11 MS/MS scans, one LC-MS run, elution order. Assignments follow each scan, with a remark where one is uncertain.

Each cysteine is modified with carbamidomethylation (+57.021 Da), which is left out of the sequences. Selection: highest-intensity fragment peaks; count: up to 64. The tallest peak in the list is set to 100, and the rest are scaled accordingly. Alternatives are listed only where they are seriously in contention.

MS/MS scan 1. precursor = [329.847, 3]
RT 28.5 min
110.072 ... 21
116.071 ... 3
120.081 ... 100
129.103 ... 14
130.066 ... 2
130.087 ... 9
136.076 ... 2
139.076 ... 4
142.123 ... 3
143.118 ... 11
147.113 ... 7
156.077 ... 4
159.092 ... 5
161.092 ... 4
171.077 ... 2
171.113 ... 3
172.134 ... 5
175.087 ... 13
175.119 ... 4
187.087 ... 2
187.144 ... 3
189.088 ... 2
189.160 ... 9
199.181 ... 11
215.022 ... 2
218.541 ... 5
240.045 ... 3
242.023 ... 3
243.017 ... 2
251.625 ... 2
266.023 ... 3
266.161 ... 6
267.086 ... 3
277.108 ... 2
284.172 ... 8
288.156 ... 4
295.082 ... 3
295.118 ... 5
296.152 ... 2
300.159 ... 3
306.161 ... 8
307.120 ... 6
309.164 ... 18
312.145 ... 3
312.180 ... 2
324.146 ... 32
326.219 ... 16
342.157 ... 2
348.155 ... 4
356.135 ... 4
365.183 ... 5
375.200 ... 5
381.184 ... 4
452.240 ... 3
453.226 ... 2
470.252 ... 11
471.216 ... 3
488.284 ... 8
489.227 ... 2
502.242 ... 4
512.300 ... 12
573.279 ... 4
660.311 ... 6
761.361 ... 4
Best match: LITSAHW[Dioxidation]K
Estimated confidence: 0.75
Competing matches: something unlisted (prob. 0.25)
Observed mass: 986.519 Da
Peak annotations:
| m/z | ion |
|---|---|
| 110.072 | imm(H) |
| 129.103 | y1-H2O |
| 130.087 | y1-NH3 |
| 147.113 | y1 |
| 159.092 | imm(W) |
| 199.181 | a2 |
| 251.625 | y3 2+ |
| 312.180 | b6 2+ |
| 348.155 | y2-NH3 |
| 365.183 | y2 |
| 381.184 | y6 2+ |
| 502.242 | y3 |
| 573.279 | y4 |
| 660.311 | y5 |
| 761.361 | y6 |

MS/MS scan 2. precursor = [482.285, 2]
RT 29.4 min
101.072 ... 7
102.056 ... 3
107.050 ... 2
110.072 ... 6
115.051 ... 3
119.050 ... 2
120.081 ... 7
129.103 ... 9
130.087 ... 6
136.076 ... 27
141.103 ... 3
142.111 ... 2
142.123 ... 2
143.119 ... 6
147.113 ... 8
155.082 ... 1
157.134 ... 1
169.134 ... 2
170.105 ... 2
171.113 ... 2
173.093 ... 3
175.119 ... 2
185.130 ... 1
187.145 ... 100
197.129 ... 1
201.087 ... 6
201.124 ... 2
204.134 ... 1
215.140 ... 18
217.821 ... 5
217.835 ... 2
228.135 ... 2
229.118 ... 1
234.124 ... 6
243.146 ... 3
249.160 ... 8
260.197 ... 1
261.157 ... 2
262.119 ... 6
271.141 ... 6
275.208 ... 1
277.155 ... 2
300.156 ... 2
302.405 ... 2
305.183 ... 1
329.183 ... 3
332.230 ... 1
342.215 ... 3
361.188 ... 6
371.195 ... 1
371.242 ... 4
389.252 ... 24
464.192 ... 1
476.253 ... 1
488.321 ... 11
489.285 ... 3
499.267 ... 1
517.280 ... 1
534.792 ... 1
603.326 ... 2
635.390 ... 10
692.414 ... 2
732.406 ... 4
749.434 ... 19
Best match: TLNFVK[GG]K
Estimated confidence: 0.99
Mods: a diglycine remnant of ubiquitin on K6
Backbone bonds with an ion: 5 of 6
Observed mass: 962.555 Da
Peak annotations:
| m/z | ion |
|---|---|
| 120.081 | imm(F) |
| 129.103 | y1-H2O |
| 130.087 | y1-NH3 |
| 147.113 | y1 |
| 187.145 | a2 |
| 197.129 | b2-H2O |
| 215.140 | b2 |
| 228.135 | internal LN |
| 234.124 | internal NF-CO |
| 262.119 | internal NF |
| 329.183 | b3 |
| 342.215 | internal VK[GG] |
| 361.188 | internal NFV |
| 371.242 | y2-H2O |
| 389.252 | y2 |
| 476.253 | b4 |
| 488.321 | y3 |
| 489.285 | internal FVK[GG] |
| 603.326 | internal NFVK[GG] |
| 635.390 | y4 |
| 732.406 | y5-NH3 |
| 749.434 | y5 |

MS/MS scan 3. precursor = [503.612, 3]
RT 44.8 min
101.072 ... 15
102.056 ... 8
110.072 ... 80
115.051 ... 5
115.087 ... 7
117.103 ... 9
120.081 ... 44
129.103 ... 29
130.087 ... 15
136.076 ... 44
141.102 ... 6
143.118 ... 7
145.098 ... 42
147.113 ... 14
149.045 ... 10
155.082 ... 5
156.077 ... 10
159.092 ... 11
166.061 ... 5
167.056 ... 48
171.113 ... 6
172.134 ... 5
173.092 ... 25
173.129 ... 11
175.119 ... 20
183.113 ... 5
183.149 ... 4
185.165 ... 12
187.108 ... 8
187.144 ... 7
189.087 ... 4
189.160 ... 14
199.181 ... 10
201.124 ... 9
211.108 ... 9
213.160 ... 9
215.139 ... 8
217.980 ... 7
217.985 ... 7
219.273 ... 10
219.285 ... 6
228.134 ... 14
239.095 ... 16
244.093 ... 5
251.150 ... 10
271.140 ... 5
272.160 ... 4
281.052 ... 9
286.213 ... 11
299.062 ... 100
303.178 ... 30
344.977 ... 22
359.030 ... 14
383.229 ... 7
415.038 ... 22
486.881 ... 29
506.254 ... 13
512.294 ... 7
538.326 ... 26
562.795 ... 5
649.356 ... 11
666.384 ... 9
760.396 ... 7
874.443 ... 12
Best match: TAVLLHNTQLDQR
Estimated confidence: 0.99
Mods: none
Backbone bonds with an ion: 8 of 12
Observed mass: 1507.814 Da
Peak annotations:
| m/z | ion |
|---|---|
| 101.072 | imm(Q) |
| 110.072 | imm(H) |
| 145.098 | a2 |
| 155.082 | b2-H2O |
| 173.092 | b2 |
| 175.119 | y1 |
| 272.160 | b3 |
| 303.178 | y2 |
| 506.254 | y8 2+ |
| 562.795 | y9 2+ |
| 760.396 | y6 |
| 874.443 | y7 |

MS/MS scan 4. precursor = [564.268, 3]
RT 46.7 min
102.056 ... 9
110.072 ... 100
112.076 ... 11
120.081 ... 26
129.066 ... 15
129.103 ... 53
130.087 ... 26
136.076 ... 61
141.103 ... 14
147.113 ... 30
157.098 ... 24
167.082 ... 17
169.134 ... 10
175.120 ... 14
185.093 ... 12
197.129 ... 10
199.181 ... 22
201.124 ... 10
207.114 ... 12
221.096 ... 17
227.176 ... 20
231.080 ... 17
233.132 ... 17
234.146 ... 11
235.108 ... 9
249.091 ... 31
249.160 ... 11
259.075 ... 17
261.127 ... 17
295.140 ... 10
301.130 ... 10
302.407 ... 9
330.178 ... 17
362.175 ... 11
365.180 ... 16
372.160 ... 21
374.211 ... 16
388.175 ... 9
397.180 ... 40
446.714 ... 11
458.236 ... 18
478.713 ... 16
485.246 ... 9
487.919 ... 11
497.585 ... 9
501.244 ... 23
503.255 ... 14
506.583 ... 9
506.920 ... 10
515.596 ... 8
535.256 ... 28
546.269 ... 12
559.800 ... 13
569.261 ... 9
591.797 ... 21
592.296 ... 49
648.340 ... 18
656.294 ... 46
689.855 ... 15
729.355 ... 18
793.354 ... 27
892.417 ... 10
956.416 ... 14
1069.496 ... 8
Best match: MTM[Dioxidation]LLLYHSTM[Oxidation]SSK
Estimated confidence: 0.65
Competing matches: M[Dioxidation]TMLLLYHSTM[Oxidation]SSK (prob. 0.20)
Observed mass: 1689.782 Da
Peak annotations (top candidate):
| m/z | ion |
|---|---|
| 110.072 | imm(H) |
| 129.103 | y1-H2O |
| 130.087 | y1-NH3 |
| 136.076 | imm(Y) |
| 147.113 | y1 |
| 234.146 | y2 |
| 365.180 | y7-CH4SO 2+ |
| 388.175 | y7-H2O 2+ |
| 397.180 | y7 2+ |
| 446.714 | y8-CH4SO 2+ |
| 478.713 | y8 2+ |
| 501.244 | internal LYHS |
| 503.255 | y9-CH4SO 2+ |
| 535.256 | y9 2+ |
| 559.800 | y10-CH4SO 2+ |
| 569.261 | y5 |
| 591.797 | y10 2+ |
| 592.296 | y6-CH4SO |
| 648.340 | y11 2+ |
| 656.294 | y6 |
| 729.355 | y7-CH4SO |
| 793.354 | y7 |
| 892.417 | y8-CH4SO |
| 956.416 | y8 |
| 1069.496 | y9 |

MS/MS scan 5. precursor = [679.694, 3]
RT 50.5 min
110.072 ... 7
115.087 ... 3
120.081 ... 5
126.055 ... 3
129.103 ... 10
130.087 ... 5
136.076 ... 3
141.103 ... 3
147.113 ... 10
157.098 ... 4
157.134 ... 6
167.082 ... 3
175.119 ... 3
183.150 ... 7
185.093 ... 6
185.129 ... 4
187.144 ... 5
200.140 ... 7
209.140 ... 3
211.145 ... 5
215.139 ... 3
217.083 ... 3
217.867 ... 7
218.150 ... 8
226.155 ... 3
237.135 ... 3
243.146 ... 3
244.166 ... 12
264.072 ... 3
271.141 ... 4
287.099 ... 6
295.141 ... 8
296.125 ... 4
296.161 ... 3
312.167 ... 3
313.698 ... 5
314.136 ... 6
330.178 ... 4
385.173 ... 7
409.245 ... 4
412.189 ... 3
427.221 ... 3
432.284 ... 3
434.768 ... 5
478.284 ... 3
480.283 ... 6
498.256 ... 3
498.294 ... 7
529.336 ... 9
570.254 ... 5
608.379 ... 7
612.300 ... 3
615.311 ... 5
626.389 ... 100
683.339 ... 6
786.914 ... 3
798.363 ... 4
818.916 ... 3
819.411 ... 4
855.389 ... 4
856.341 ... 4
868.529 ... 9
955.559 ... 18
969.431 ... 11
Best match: IPSEAGGAN[Deamidated]GNISK[GG]PPTLAK
Estimated confidence: 0.90
Mods: deamidation on N9 and a diglycine remnant of ubiquitin on K14
Backbone bonds with an ion: 15 of 19
Observed mass: 2036.060 Da
Peak annotations:
| m/z | ion |
|---|---|
| 129.103 | y1-H2O |
| 130.087 | y1-NH3 |
| 147.113 | y1 |
| 157.098 | internal PS-CO |
| 157.134 | internal LA-CO |
| 167.082 | internal PS-H2O |
| 183.150 | a2 |
| 185.093 | internal PS |
| 185.129 | internal LA |
| 187.144 | internal TL-CO |
| 200.140 | y2-H2O |
| 211.145 | b2 |
| 215.139 | internal TL |
| 217.083 | internal SE |
| 218.150 | y2 |
| 287.099 | internal N[Deamidated]GN |
| 296.125 | internal PSE-H2O |
| 296.161 | internal PPT |
| 312.167 | internal SK[GG]-H2O |
| 313.698 | y6 2+ |
| 314.136 | internal PSE |
| 330.178 | internal SK[GG] |
| 385.173 | internal PSEA |
| 409.245 | internal PPTL |
| 427.221 | b4 |
| 432.284 | y4 |
| 434.768 | y7 2+ |
| 478.284 | y8 2+ |
| 480.283 | internal PPTLA |
| 498.256 | b5 |
| 529.336 | y5 |
| 608.379 | y6-H2O |
| 612.300 | b7 |
| 626.389 | y6 |
| 683.339 | b8 |
| 798.363 | b9 |
| 855.389 | b10 |
| 868.529 | y7 |
| 955.559 | y8 |
| 969.431 | b11 |

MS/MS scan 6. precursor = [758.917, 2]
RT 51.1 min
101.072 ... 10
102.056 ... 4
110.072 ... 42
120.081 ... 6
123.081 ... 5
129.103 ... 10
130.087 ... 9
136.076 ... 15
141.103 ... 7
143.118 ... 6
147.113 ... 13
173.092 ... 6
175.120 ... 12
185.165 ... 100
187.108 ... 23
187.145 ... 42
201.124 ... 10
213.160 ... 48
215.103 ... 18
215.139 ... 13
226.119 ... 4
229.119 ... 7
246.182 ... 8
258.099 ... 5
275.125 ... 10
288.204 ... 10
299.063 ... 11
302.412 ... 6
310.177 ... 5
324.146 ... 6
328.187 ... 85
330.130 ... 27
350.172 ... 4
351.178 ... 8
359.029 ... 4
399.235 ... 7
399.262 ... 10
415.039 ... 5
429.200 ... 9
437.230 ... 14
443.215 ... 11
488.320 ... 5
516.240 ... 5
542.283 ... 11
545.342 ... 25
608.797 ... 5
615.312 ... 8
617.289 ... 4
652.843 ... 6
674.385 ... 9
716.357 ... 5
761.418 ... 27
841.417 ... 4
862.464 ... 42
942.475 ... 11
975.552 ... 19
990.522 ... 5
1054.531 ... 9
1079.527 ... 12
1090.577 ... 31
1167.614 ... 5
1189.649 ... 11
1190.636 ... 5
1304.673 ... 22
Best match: IVDVN[Deamidated]LTSEGK[GG]VK
Estimated confidence: 0.90
Mods: deamidation on N5 and a diglycine remnant of ubiquitin on K11
Backbone bonds with an ion: 11 of 12
Observed mass: 1515.819 Da
Peak annotations:
| m/z | ion |
|---|---|
| 102.056 | imm(E) |
| 129.103 | y1-H2O |
| 130.087 | y1-NH3 |
| 147.113 | y1 |
| 185.165 | a2 |
| 187.108 | internal VD-CO |
| 187.145 | internal LT-CO |
| 201.124 | internal N[Deamidated]L-CO |
| 213.160 | b2 |
| 215.103 | internal VD |
| 215.139 | internal LT |
| 229.119 | internal N[Deamidated]L |
| 246.182 | y2 |
| 310.177 | b3-H2O |
| 328.187 | b3 |
| 330.130 | internal DVN[Deamidated] |
| 399.235 | internal GK[GG]V |
| 429.200 | internal VDVN[Deamidated] |
| 443.215 | internal DVN[Deamidated]L |
| 488.320 | y3 |
| 516.240 | internal SEGK[GG] |
| 542.283 | b5 |
| 545.342 | y4 |
| 652.843 | y11 2+ |
| 674.385 | y5 |
| 761.418 | y6 |
| 862.464 | y7 |
| 975.552 | y8 |
| 1090.577 | y9 |
| 1189.649 | y10 |
| 1304.673 | y11 |

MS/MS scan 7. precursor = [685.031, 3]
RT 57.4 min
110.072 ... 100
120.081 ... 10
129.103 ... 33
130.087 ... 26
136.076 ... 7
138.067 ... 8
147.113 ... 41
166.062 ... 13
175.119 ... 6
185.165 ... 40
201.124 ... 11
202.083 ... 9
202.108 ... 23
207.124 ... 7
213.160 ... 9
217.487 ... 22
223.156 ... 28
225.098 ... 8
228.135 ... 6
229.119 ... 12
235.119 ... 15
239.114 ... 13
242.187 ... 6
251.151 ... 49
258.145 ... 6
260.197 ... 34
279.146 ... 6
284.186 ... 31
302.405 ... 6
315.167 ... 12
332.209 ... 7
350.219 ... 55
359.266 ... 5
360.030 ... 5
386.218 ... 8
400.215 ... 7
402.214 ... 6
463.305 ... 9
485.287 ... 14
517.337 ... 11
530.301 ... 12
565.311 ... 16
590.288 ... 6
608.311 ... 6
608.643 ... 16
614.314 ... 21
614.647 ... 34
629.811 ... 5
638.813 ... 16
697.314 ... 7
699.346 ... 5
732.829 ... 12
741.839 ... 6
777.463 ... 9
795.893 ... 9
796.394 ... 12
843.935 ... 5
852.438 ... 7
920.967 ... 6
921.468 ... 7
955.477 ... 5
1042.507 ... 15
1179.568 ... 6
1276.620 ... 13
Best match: no confident match
Observed mass: 2052.071 Da

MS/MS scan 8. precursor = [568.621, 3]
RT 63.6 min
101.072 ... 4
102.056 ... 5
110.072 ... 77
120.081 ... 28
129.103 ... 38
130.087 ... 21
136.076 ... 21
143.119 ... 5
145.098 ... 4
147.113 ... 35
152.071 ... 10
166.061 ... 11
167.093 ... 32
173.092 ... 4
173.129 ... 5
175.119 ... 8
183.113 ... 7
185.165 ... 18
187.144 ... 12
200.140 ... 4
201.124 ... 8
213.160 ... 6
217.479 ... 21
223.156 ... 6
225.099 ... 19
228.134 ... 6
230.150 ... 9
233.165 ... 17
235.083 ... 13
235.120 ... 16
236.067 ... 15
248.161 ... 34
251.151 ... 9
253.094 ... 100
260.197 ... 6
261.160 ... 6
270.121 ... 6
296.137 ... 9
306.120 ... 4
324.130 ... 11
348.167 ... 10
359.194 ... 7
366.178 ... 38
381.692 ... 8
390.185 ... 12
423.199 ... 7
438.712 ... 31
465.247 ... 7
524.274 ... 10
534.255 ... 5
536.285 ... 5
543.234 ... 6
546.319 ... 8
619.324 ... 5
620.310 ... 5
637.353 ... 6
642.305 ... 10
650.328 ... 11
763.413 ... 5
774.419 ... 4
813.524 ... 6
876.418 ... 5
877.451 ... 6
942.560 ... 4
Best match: DHLVTAYNH[Oxidation]LFETK
Estimated confidence: 0.45
Competing matches: something unlisted (prob. 0.55)
Observed mass: 1702.841 Da
Peak annotations:
| m/z | ion |
|---|---|
| 102.056 | imm(E) |
| 110.072 | imm(H) |
| 120.081 | imm(F) |
| 129.103 | y1-H2O |
| 130.087 | y1-NH3 |
| 136.076 | imm(Y) |
| 145.098 | internal TA-CO |
| 147.113 | y1 |
| 173.092 | internal TA |
| 173.129 | internal VT-CO |
| 183.113 | internal VT-H2O |
| 185.165 | internal LV-CO |
| 201.124 | internal VT |
| 213.160 | internal LV |
| 223.156 | internal HL-CO |
| 225.099 | a2 |
| 230.150 | y2-H2O |
| 233.165 | internal LF-CO |
| 235.083 | b2-H2O |
| 248.161 | y2 |
| 251.151 | internal HL |
| 253.094 | b2 |
| 261.160 | internal LF |
| 348.167 | b3-H2O |
| 359.194 | y3-H2O |
| 366.178 | b3 |
| 465.247 | b4 |
| 524.274 | y4 |
| 534.255 | b9 2+ |
| 619.324 | b6-H2O |
| 620.310 | y10 2+ |
| 637.353 | y5 |

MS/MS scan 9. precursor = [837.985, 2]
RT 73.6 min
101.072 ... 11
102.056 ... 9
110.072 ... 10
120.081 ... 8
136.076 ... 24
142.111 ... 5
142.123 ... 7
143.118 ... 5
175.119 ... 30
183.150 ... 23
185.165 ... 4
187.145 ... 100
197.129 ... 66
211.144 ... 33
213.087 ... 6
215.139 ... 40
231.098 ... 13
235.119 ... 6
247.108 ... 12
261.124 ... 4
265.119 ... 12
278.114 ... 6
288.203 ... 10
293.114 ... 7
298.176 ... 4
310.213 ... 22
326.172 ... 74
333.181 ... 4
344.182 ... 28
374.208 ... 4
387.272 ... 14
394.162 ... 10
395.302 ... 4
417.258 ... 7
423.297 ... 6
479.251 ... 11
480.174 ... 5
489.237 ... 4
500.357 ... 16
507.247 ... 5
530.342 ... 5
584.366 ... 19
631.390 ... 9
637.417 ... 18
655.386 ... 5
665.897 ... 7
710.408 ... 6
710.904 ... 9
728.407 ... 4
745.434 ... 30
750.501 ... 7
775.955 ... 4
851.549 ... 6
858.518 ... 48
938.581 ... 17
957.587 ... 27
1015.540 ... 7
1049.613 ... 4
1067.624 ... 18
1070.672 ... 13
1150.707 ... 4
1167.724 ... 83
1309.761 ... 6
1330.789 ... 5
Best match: LTEYPLVINTLK[GG]R at M+1
Estimated confidence: 0.99
Mods: a diglycine remnant of ubiquitin on K12
Backbone bonds with an ion: 11 of 12
Observed mass: 1673.955 Da (M+1 peak)
Peak annotations:
| m/z | ion |
|---|---|
| 102.056 | imm(E) |
| 136.076 | imm(Y) |
| 175.119 | y1 |
| 183.150 | internal PL-CO |
| 187.145 | a2 |
| 197.129 | b2-H2O |
| 211.144 | internal PL |
| 213.087 | internal TE-H2O |
| 215.139 | b2 |
| 231.098 | internal TE |
| 261.124 | internal YP |
| 265.119 | internal EY-CO |
| 293.114 | internal EY |
| 310.213 | internal PLV |
| 326.172 | b3-H2O |
| 344.182 | b3 |
| 374.208 | internal YPL |
| 394.162 | internal TEY |
| 417.258 | y2 |
| 423.297 | internal PLVI |
| 479.251 | a4 |
| 489.237 | b4-H2O |
| 507.247 | b4 |
| 530.342 | y3 |
| 584.366 | y9 2+ |
| 631.390 | y4 |
| 665.897 | y10 2+ |
| 728.407 | y5-NH3 |
| 745.434 | y5 |
| 858.518 | y6 |
| 957.587 | y7 |
| 1070.672 | y8 |
| 1150.707 | y9-NH3 |
| 1167.724 | y9 |
| 1330.789 | y10 |

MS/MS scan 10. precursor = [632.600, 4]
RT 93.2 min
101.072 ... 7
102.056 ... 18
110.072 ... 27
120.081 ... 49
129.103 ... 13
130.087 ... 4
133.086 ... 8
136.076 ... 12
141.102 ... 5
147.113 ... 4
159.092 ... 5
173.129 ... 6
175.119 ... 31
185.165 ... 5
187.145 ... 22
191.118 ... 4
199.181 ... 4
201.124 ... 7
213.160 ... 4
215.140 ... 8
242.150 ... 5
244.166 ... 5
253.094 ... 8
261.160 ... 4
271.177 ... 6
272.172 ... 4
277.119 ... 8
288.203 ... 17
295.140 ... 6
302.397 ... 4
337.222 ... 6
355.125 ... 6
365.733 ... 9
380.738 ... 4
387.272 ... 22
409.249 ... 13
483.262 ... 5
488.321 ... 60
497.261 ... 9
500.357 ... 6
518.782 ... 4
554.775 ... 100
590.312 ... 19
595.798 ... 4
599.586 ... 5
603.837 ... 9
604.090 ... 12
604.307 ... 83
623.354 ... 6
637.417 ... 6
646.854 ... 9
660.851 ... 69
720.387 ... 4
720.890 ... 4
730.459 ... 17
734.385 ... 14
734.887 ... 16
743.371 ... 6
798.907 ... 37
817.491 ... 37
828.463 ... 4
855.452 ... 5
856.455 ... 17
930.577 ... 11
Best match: RIEEQSLHDVLFELSK[GG]TVLR at M+1
Estimated confidence: 0.99
Mods: a diglycine remnant of ubiquitin on K16
Backbone bonds with an ion: 14 of 19
Observed mass: 2526.371 Da (M+1 peak)
Peak annotations:
| m/z | ion |
|---|---|
| 101.072 | imm(Q) |
| 102.056 | imm(E) |
| 110.072 | imm(H) |
| 120.081 | imm(F) |
| 173.129 | internal SL-CO |
| 175.119 | y1 |
| 185.165 | internal VL-CO |
| 191.118 | b3-H2O 2+ |
| 201.124 | internal SL |
| 213.160 | internal VL |
| 253.094 | internal HD |
| 261.160 | internal LF |
| 271.177 | y2-NH3 |
| 277.119 | internal FE |
| 288.203 | y2 |
| 365.733 | y5 2+ |
| 387.272 | y3 |
| 409.249 | y6 2+ |
| 488.321 | y4 |
| 497.261 | b8 2+ |
| 554.775 | b9 2+ |
| 595.798 | b10-NH3 2+ |
| 604.307 | b10 2+ |
| 660.851 | b11 2+ |
| 730.459 | y5 |
| 734.385 | b12 2+ |
| 734.887 | b12 2+ isotope |
| 743.371 | b6 |
| 798.907 | b13 2+ |
| 817.491 | y6 |
| 828.463 | a7 |
| 855.452 | b14 2+ |
| 856.455 | b7 |
| 930.577 | y7 |

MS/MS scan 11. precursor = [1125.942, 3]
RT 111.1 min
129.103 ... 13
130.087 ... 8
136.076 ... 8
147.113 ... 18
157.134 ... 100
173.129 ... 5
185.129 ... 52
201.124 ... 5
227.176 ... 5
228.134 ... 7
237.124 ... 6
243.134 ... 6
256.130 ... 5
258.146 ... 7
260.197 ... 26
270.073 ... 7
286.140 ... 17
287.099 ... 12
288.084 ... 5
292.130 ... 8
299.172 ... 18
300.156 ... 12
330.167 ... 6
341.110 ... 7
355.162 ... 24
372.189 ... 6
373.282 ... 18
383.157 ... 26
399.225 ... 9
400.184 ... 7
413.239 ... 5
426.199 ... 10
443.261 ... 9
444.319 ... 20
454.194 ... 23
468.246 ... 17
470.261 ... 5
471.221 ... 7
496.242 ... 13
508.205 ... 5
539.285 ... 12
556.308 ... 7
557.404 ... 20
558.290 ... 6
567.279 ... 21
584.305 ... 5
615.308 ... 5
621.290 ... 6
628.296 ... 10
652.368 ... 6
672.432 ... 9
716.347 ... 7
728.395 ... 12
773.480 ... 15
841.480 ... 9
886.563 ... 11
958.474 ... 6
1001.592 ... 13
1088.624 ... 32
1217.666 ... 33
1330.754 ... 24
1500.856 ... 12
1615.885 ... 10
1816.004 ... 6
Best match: AINN[Deamidated]GLLDTYQLK[GG]SLDGLLESDLTDLAILK at M+1
Estimated confidence: 0.55
Competing matches: AIN[Deamidated]NGLLDTYQLK[GG]SLDGLLESDLTDLAILK at M+1 (prob. 0.30)
Observed mass: 3374.804 Da (M+1 peak)
Peak annotations (top candidate):
| m/z | ion |
|---|---|
| 129.103 | y1-H2O |
| 130.087 | y1-NH3 |
| 136.076 | imm(Y) |
| 147.113 | y1 |
| 157.134 | a2 |
| 173.129 | internal SL-CO |
| 185.129 | b2 |
| 201.124 | internal SL |
| 227.176 | internal LL |
| 228.134 | internal IN |
| 243.134 | internal LE |
| 260.197 | y2 |
| 286.140 | internal N[Deamidated]GL |
| 287.099 | internal NN[Deamidated]G |
| 292.130 | internal YQ |
| 299.172 | b3 |
| 300.156 | internal DLA |
| 330.167 | internal LDT |
| 373.282 | y3 |
| 399.225 | internal N[Deamidated]GLL |
| 400.184 | internal INN[Deamidated]G |
| 413.239 | internal GLLE |
| 443.261 | internal LK[GG]S |
| 444.319 | y4 |
| 454.194 | b5-NH3 |
| 471.221 | b5 |
| 508.205 | internal DTYQ |
| 556.308 | a6 |
| 557.404 | y5 |
| 558.290 | internal K[GG]SLD |
| 567.279 | b6-NH3 |
| 584.305 | b6 |
| 672.432 | y6 |
| 773.480 | y7 |
| 886.563 | y8 |
| 1001.592 | y9 |
| 1088.624 | y10 |
| 1217.666 | y11 |
| 1330.754 | y12 |
| 1500.856 | y14 |
| 1615.885 | y15 |
| 1816.004 | y17 |

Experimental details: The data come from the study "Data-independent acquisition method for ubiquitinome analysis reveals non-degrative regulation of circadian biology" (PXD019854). This one is from Homo sapiens. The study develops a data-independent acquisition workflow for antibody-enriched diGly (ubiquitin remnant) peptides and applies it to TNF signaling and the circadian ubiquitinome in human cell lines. Conditions of this sample: strain: U2OS; material: cells; treatment: MG132 (proteasome inhibitor); dose: 10 µM; time: 4 h; medium: DMEM with 10% fetal bovine serum; extract: diGly (K-ε-GG) antibody enrichment; fraction: pool P2. Peptides were produced with trypsin as the protease. Which instrument and fragmentation? Q Exactive and HCD.